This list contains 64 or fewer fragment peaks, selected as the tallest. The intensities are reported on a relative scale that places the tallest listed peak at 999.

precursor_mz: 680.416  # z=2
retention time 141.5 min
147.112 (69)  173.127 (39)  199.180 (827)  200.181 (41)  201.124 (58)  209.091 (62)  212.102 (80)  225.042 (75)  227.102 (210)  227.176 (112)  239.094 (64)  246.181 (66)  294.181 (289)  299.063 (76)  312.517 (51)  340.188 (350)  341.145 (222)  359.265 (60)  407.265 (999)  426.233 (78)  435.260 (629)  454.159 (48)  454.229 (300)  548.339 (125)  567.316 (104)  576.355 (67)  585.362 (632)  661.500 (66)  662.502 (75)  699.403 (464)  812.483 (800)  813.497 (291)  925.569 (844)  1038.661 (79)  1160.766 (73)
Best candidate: (pyro)-QPLILINPEIVK (prob. 0.99)
Modified residues: cyclisation to pyroglutamate on the N-terminus
Molecular formula: C65H110N14O17
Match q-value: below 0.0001
Taxon: Bdellovibrio bacteriovorus
Residues the ladder does not order: Q1-P2, P8-E9
Fragment ions:
147.112 (69) [y1]  173.127 (39) [?]  199.180 (827) [int. LI-CO]  200.181 (41) [int. LI-CO 13C]  201.124 (58) [?]  209.091 (62) [b2]  212.102 (80) [int. NP]  225.042 (75) [?]  227.102 (210) [int. PE]  227.176 (112) [int. LI]  239.094 (64) [?]  246.181 (66) [y2]  294.181 (289) [a3]  299.063 (76) [?]  312.517 (51) [?]  340.188 (350) [int. PEI]  341.145 (222) [int. NPE]  359.265 (60) [y3]  407.265 (999) [a4]  426.233 (78) [?]  435.260 (629) [b4]  454.159 (48) [?]  454.229 (300) [int. INPE]  548.339 (125) [b5]  567.316 (104) [?]  576.355 (67) [?]  585.362 (632) [y5]  661.500 (66) [?]  662.502 (75) [?]  699.403 (464) [y6]  812.483 (800) [y7]  813.497 (291) [?]  925.569 (844) [y8]  1038.661 (79) [y9]  1160.766 (73) [?]

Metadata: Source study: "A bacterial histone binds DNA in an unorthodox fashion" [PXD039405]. Sample details: organism: Bdellovibrio bacteriovorus; material: cells; extract: whole cell extract; method: Q Exactive, HCD, 120 min gradient. The protein sample was treated with trypsin for digestion. The data were collected using HCD fragmentation.